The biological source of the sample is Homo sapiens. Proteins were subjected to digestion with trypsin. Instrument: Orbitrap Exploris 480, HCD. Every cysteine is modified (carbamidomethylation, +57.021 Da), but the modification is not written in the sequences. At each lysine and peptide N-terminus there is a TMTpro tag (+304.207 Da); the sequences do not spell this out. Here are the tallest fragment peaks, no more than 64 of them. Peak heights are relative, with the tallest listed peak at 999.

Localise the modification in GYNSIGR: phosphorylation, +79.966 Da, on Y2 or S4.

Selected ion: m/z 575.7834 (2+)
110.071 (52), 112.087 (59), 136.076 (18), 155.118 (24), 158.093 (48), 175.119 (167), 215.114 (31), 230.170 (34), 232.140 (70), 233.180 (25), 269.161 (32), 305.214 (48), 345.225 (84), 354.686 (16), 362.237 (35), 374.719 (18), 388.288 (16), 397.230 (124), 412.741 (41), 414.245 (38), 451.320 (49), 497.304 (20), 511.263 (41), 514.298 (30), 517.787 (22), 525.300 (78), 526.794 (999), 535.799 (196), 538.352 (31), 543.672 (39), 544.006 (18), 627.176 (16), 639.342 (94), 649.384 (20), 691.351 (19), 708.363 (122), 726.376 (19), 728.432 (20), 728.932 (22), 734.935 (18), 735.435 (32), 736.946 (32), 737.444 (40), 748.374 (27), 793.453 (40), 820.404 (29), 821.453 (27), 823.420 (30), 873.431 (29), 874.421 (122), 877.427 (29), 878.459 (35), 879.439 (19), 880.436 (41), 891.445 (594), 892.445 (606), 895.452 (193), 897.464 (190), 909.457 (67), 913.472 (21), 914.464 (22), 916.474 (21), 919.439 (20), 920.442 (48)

GYNS[Phospho]IGR, modified at S4. What is seen for b2 at 525.300 and b3 at 639.342 fits S4 and does not fit Y2.

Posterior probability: 99%
Ion assignments:
526.79 → prec-H3PO4++
175.12 → y1
708.36 → b4-H3PO4
639.34 → b3
345.23 → y3
525.30 → b2
232.14 → y2
112.09 → imm(R-NH3)
158.09 → y1-NH3
305.21 → tag ion
414.25 → y4-H3PO4
362.24 → b1
215.11 → y2-NH3
821.45 → b5-H3PO4
497.30 → a2
691.35 → y6-H3PO4
136.08 → imm(Y)